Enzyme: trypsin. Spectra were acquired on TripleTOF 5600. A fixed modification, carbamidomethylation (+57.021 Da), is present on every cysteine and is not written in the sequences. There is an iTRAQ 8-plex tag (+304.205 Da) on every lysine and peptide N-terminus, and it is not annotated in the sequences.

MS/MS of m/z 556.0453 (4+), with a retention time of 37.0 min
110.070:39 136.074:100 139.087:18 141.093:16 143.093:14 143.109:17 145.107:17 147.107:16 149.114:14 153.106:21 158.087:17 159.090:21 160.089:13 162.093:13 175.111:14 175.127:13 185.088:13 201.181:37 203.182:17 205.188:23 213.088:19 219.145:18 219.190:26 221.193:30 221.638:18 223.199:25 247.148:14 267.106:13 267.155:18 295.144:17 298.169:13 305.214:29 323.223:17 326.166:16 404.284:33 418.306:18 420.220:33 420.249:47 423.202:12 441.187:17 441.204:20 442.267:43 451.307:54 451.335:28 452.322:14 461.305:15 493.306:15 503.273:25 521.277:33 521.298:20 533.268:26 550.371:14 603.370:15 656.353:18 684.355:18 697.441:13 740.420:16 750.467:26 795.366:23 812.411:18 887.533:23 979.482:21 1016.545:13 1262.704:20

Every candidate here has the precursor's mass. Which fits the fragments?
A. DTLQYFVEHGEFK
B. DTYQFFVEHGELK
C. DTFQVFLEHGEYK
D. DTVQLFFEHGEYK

The peptide is DTYQFFVEHGELK (B). How many b and y ions match? 2 for A, 6 for B, 1 for C and 1 for D.

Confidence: very high, 99%
Fragment matches: imm. H = 110.070; imm. Y = 136.074; whole tag = 305.214; int QFF = 423.202; b2-18 = 503.273; b2 = 521.277; a3 = 656.353; b3 = 684.355; y4 = 750.467; b4 = 812.411; y5 = 887.533; y8 = 1262.704